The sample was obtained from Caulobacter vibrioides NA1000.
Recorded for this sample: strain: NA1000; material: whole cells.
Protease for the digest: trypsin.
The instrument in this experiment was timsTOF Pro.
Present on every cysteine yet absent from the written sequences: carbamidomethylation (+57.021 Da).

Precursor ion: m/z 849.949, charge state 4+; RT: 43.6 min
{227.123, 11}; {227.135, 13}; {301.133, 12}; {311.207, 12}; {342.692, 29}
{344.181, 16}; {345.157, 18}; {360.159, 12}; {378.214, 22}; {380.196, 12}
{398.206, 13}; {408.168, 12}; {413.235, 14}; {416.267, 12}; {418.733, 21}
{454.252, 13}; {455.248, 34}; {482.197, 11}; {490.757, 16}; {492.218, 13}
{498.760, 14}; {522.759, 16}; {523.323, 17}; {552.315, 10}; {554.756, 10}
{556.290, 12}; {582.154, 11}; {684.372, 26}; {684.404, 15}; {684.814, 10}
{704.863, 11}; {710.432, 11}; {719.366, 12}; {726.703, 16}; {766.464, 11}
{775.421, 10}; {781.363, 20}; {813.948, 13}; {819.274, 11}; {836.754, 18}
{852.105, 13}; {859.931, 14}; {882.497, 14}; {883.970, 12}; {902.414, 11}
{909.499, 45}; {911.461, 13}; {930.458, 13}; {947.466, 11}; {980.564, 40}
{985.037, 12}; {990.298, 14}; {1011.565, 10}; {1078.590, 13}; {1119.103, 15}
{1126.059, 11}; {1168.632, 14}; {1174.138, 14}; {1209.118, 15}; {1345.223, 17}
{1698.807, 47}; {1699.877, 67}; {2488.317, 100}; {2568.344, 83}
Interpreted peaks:
416.267: y4
684.372: y7 +PGN
342.692: y7(2+)
378.214: y8(2+) +A
909.499: y10 +PG
455.248: y10(2+)
883.970: y19(2+)
985.037: b17(2+)
1209.118: b21(2+)
2488.317: b22 +A
398.206: y9-NH3(2+)
2568.344: b23-NH3
380.196: int. PGAPG
Matches: {"LDVEQYVRPINFRPGAITFEAAPGAPGNLAGR": 0.30, "LDVEQYVRPINFRPGALTFEAAPGAPGNLAGR": 0.30, "other": 0.40}
Precursor neutral mass: 3395.767 Da